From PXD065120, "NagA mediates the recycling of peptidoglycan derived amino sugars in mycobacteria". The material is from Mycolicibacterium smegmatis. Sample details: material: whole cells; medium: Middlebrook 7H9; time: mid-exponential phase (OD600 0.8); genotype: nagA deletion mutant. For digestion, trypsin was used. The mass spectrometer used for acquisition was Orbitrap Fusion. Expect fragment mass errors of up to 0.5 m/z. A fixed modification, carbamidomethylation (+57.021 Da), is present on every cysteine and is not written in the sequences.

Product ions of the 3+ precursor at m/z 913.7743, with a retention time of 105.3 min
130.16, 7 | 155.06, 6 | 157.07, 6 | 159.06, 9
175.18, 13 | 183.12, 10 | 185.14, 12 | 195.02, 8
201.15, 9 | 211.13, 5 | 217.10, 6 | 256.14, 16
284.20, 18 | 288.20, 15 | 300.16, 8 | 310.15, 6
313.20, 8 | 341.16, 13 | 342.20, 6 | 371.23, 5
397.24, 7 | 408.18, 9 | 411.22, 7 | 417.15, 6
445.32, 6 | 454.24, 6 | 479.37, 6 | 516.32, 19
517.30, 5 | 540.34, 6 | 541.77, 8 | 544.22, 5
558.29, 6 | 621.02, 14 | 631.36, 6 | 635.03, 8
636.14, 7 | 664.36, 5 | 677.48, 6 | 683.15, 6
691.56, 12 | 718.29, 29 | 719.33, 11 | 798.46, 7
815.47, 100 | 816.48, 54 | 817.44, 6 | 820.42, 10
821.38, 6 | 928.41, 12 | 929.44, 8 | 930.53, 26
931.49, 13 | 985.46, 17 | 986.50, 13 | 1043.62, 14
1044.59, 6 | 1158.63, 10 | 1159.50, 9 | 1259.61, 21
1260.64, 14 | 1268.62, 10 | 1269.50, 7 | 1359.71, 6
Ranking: {"GHDTFCPLGPWIVTDLDPSDVELR": "99%"}
Formula: C122H183N31O39S
Theoretical neutral mass: 2738.3010 Da
Cleavages seen: 20 of 23
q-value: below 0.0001
Organism: Mycolicibacterium smegmatis
Observed mass: 2738.301 Da
Residues the ladder does not order: G1-H2, P7-L8, P18-S19
Peak labels:
| m/z | ion |
|---|---|
| 157.07 | y1-H2O |
| 159.06 | W immonium |
| 175.18 | y1 |
| 195.02 | b2 |
| 288.20 | y2 |
| 310.15 | b3 |
| 408.18 | b7++ or y7++ |
| 411.22 | b4 |
| 417.15 | y3 |
| 516.32 | y4 |
| 517.30 | y4 iso1 |
| 540.34 | b5-H2O |
| 541.77 | b10++ |
| 558.29 | b5 |
| 631.36 | y5 |
| 635.03 | b11++ |
| 691.56 | b12++ |
| 718.29 | b6 |
| 719.33 | b6 iso1 |
| 798.46 | y7-NH3 |
| 815.47 | y7 |
| 816.48 | y7 iso1 |
| 820.42 | y14-H2O++ |
| 928.41 | b8 |
| 929.44 | b8 iso1 |
| 930.53 | y8 |
| 931.49 | y8 iso1 |
| 985.46 | b9 |
| 986.50 | b9 iso1 |
| 1043.62 | y9 |
| 1044.59 | y9 iso1 |
| 1158.63 | y10 |
| 1159.50 | y10 iso1 |
| 1259.61 | y11 |
| 1260.64 | y11 iso1 |
| 1268.62 | b11 |
| 1269.50 | b11 iso1 |